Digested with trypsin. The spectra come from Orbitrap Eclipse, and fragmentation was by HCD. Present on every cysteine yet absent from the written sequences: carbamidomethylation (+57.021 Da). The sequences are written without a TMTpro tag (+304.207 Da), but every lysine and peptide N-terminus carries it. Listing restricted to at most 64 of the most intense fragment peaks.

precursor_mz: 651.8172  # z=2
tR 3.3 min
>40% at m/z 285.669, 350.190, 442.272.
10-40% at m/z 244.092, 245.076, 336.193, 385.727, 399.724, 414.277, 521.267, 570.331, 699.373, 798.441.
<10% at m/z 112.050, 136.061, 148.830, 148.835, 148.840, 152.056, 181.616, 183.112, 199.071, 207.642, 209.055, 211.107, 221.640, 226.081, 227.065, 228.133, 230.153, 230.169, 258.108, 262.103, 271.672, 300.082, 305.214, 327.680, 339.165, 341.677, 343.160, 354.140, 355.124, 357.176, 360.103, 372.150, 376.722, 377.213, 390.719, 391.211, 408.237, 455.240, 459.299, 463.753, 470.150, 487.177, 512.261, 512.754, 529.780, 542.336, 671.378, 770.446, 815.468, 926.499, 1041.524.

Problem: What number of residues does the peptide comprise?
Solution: Length: 8 residues.

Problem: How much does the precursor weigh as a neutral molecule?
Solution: 1301.620 Da, where the mass equals 2 times (m/z − 1.00728).

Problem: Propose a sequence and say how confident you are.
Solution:
* HQEVQDQD: near certain, 98%

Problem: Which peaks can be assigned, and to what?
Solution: 228.133 (VQ internal); 244.092 (y2-H2O); 245.076 (y2-NH3); 258.108 (QE internal); 262.103 (y2); 305.214 (tag ion); 339.165 (QEV-H2O internal); 343.160 (VQD internal); 357.176 (QEV internal); 360.103 (y3-NH3); 372.150 (QDQ internal); 390.719 (b4-H2O²⁺); 391.211 (b4-NH3²⁺); 399.724 (b4²⁺); 414.277 (a1); 442.272 (b1); 455.240 (b5-NH3²⁺); 463.753 (b5²⁺); 487.177 (y4-H2O); 512.261 (b6-H2O²⁺); 512.754 (b6-NH3²⁺); 521.267 (b6²⁺); 542.336 (a2); 570.331 (b2); 671.378 (a3); 699.373 (b3); 770.446 (a4); 798.441 (b4); 926.499 (b5); 1041.524 (b6)

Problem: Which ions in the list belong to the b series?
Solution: b1, b2, b3, b4, b5 and b6.

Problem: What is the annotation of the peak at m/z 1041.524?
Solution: Ion: b6. m/z: 1041.524. Corresponds to the first 6 residues (HQEVQD), charge 1+.

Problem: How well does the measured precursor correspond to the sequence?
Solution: The calculated value is m/z 651.8159, and the resulting error is +2.0 ppm.